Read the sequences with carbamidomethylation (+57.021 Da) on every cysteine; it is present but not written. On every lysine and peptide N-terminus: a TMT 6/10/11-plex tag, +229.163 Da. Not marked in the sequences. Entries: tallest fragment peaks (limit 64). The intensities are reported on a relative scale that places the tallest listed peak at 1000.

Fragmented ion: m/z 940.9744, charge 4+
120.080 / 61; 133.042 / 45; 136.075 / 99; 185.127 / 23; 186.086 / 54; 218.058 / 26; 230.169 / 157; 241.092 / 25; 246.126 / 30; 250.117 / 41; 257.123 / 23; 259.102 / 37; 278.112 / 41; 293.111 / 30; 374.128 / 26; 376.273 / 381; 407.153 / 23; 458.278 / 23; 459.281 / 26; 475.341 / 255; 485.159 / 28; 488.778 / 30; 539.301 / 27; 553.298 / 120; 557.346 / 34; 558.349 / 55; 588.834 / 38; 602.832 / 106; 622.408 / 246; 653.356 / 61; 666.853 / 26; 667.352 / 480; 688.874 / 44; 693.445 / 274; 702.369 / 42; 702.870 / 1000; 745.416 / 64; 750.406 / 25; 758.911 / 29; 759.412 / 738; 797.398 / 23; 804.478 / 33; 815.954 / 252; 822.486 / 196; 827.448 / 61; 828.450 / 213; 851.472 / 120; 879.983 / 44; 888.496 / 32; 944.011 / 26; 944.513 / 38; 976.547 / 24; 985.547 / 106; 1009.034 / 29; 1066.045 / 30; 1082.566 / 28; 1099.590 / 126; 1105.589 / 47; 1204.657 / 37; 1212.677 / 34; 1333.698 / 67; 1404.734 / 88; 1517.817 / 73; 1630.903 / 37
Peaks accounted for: 376.273: y1 +K, 475.341: y2 +V, 622.408: y3 +F, 693.445: y4 +A, 822.486: y5 +E, 985.547: y6 +Y, 1099.590: y7 +N, 1212.677: y8 +I, 976.547: b4, 488.778: b4++, 1105.589: b5 +E, 553.298: b5++, 1204.657: b6 +V, 602.832: b6++, 1333.698: b7 +E, 667.352: b7++, 1404.734: b8 +A, 702.870: b8++, 1517.817: b9 +L, 759.412: b9++, 1630.903: b10 +L, 815.954: b10++, 851.472: b11++ +A, 879.983: b12++ +G, 944.011: b13++ +Q, 1066.045: b15++ +ED, 804.478: y5-H2O, 1082.566: y7-NH3, 750.406: b9-H2O++, 185.127: int. AL, 186.086: int. GQ, 218.058: int. GC, 241.092: int. SNG-H2O, 250.117: int. NY-CO, 257.123: int. AGQ, 259.102: int. SNG, 278.112: int. NY, 293.111: int. YE, 374.128: int. DSNG, 407.153: int. NYE, 120.080: immonium F, 133.042: immonium C(cam), 136.075: immonium Y, 230.169: intact tag, 944.513: b13++ isotope
Peptide call: MKEEEVEALLAGQEDSNGCINYEAFVK, probability 99%
Chemical formula: C155[13C]12H265N36[15N]3O54S2; Share of listed intensity explained: 87%; Measured neutral mass: 3759.868 Da; Order taken from the database: M1-E4, E14-D15, S16-C19

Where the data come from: The digesting enzyme was trypsin. These are HCD spectra.